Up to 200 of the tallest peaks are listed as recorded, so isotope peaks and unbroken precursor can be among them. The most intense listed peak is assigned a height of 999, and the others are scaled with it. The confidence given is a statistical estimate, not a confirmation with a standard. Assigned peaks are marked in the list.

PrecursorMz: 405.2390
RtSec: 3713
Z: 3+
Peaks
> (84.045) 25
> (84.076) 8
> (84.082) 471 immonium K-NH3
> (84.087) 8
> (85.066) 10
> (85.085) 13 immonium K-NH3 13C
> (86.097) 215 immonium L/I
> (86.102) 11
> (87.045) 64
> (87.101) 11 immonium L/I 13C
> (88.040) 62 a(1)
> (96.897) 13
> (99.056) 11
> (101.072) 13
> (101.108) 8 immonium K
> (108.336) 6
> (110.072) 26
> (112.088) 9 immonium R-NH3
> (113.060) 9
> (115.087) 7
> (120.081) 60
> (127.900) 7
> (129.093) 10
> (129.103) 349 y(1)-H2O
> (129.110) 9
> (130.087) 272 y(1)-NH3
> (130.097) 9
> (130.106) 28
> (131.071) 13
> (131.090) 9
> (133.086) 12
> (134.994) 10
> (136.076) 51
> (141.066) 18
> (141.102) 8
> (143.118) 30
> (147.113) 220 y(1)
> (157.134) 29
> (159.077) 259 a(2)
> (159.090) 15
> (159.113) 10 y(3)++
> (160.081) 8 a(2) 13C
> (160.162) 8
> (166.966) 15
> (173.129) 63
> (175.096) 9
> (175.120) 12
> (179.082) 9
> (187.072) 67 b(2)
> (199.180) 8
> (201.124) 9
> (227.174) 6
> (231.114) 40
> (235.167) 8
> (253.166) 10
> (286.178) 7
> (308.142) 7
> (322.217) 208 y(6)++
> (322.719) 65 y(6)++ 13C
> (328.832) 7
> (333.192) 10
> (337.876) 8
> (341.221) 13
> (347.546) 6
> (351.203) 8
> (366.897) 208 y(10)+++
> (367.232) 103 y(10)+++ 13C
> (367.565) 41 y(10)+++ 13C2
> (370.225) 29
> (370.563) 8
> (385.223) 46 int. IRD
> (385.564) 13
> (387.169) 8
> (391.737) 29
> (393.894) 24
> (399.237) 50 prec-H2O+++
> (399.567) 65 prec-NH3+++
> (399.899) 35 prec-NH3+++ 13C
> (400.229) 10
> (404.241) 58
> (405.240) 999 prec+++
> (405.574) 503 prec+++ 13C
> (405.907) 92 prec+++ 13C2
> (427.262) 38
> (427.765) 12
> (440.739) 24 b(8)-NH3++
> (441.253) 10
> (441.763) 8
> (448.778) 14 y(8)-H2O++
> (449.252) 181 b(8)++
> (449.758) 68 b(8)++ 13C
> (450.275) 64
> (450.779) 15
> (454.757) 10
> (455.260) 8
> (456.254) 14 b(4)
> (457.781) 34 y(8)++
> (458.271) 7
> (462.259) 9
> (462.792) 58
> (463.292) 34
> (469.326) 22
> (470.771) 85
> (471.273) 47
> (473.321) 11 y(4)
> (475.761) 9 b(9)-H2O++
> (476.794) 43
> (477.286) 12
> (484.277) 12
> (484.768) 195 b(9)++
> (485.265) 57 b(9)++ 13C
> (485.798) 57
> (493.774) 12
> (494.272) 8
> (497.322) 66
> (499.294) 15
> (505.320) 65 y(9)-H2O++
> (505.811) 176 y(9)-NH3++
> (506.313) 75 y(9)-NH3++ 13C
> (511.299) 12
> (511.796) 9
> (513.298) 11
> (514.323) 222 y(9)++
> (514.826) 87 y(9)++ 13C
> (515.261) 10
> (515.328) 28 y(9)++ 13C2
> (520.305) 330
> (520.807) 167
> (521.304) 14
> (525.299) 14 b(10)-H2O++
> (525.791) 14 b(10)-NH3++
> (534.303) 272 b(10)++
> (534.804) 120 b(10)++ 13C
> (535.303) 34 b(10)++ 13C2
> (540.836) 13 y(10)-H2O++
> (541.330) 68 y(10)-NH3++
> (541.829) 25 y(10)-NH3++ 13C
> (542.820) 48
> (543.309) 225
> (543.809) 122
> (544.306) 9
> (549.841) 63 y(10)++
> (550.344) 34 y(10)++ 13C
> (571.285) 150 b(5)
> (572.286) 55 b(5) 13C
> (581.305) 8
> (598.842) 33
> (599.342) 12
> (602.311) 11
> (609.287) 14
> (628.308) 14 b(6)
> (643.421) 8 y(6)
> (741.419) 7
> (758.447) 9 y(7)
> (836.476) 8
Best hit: DAIRDGLRAVK
Posterior probability: 75%
Could also be: DALRDGLRAVK (prob. 25%)
These differ only by I and L, which have the same mass.

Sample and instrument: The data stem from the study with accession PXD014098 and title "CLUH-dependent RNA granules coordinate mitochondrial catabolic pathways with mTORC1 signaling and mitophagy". Sample source (organism): Mus musculus. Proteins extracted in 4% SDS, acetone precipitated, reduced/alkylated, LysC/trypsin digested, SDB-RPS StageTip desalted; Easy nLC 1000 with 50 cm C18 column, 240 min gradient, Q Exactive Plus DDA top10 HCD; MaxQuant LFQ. Conditions of this sample: material: primary hepatocytes; genotype: liver-specific Cluh knockout. The digest was prepared with trypsin. Precursor fragmentation: HCD.